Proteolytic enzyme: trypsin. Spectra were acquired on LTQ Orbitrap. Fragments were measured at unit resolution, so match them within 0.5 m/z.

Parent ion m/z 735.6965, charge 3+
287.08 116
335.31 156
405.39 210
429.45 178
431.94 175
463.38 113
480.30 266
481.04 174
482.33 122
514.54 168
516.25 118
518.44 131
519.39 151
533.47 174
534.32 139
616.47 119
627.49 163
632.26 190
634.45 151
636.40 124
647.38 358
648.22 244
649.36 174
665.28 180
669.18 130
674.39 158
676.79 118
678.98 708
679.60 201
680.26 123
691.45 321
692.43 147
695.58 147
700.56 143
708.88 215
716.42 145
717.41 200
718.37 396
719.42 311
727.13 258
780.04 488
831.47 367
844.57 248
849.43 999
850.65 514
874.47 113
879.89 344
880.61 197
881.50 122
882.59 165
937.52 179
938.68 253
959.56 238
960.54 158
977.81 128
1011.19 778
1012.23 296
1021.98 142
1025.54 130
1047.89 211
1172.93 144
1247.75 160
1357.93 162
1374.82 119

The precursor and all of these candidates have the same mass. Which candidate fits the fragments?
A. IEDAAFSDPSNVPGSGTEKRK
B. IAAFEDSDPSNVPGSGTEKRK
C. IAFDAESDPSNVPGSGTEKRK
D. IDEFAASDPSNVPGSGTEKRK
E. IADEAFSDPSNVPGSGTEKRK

Selected: C, IAFDAESDPSNVPGSGTEKRK. Count of matched b and y ions: 10 for A, 10 for B, 14 for C, 10 for D and 11 for E.

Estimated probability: 99%
Ions assigned: {"y8(2+)": 431.94, "y9(2+)": 480.30, "b5": 518.44, "b6": 647.38, "y13(2+)": 678.98, "b7-18": 716.42, "y6": 718.37, "y15(2+)": 780.04, "b8-18": 831.47, "y16(2+) or y8-18": 844.57, "b8": 849.43, "y17(2+)": 879.89, "y18(2+)": 937.52, "y9": 959.56, "y9 iso1": 960.54, "y19(2+)": 1011.19}